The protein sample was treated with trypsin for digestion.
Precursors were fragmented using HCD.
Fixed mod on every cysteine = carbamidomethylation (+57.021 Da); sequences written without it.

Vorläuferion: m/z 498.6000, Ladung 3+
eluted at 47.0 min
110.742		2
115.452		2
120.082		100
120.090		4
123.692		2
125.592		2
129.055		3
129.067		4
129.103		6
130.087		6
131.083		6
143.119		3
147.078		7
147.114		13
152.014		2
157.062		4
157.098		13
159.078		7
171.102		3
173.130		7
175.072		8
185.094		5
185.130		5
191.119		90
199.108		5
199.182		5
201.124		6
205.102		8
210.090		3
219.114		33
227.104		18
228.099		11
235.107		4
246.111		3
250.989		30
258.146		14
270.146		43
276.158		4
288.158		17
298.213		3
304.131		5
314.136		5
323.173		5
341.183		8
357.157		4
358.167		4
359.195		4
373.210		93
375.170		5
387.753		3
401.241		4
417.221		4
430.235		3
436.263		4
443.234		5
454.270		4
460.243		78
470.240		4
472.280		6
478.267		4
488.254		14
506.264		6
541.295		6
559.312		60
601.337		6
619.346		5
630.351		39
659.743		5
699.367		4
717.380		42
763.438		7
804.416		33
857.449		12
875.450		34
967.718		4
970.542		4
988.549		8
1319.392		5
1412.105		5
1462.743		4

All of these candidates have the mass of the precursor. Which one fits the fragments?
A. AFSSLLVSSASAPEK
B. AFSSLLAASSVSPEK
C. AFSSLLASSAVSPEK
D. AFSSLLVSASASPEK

(C)
For the b and y ions, the match counts are 8 for A, 11 for B, 14 for C and 9 for D.

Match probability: 0.99
Annotation:
147.114 → y1
276.158 → y2
373.210 → y3
460.243 → y4
559.312 → y5
630.351 → y6
717.380 → y7
359.195 → y7++
804.416 → y8
875.450 → y9
988.549 → y10
219.114 → b2
506.264 → b5
619.346 → b6
129.103 → y1-H2O
130.087 → y1-NH3
258.146 → y2-H2O
541.295 → y5-H2O
699.367 → y7-H2O
857.449 → y9-H2O
375.170 → b4-H2O
488.254 → b5-H2O
601.337 → b6-H2O
191.119 → a2
478.267 → a5
131.083 → int AS-CO
147.078 → int SS-CO
157.062 → int SS-H2O
157.098 → int SP-CO
159.078 → int AS
173.130 → int SL-CO
175.072 → int SS
185.094 → int SP
185.130 → int LA
199.108 → int PE-CO
201.124 → int SL
227.104 → int PE
228.099 → int ASS-H2O
235.107 → int FS
246.111 → int ASS
270.146 → int SSL-H2O
288.158 → int SSL
298.213 → int LLA
314.136 → int SPE
401.241 → int SSLL
120.082 → Imm-F